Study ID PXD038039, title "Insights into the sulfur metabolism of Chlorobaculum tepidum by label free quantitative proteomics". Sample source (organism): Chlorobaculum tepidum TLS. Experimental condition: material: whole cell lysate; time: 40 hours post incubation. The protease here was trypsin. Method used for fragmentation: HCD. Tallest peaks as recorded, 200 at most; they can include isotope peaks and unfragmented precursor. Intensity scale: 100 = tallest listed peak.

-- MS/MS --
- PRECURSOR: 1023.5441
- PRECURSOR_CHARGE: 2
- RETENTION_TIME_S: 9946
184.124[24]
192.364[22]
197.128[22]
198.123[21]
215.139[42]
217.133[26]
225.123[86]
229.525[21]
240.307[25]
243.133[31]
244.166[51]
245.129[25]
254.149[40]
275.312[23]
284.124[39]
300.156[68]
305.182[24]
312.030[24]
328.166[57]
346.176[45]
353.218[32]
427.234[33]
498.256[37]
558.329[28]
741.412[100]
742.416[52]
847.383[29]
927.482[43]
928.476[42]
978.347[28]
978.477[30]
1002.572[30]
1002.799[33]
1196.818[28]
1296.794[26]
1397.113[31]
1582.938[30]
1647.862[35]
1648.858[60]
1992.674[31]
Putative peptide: ELGVPFTVLYGEPGETLPK (high)
Formula: C96H148N20O29 | Calculated monoisotopic mass: 2045.0721 Da | Precursor mass error: +0.8 ppm | Explained intensity: 55% | Backbone bonds with an ion: 6 of 18 | Organism: Chlorobaculum tepidum
Fragment annotation: {"244.166": "y2", "741.412": "y7", "927.482": "y9", "1647.862": "y15", "243.133": "b2", "300.156": "b3", "225.123": "b2-18", "215.139": "a2", "254.149": "int. GVP", "284.124": "int. GEP", "328.166": "int. PFT-18", "346.176": "int. PFT", "498.256": "int. PGETL", "558.329": "int. PFTVL", "742.416": "y7 13C", "1648.858": "y15 13C"}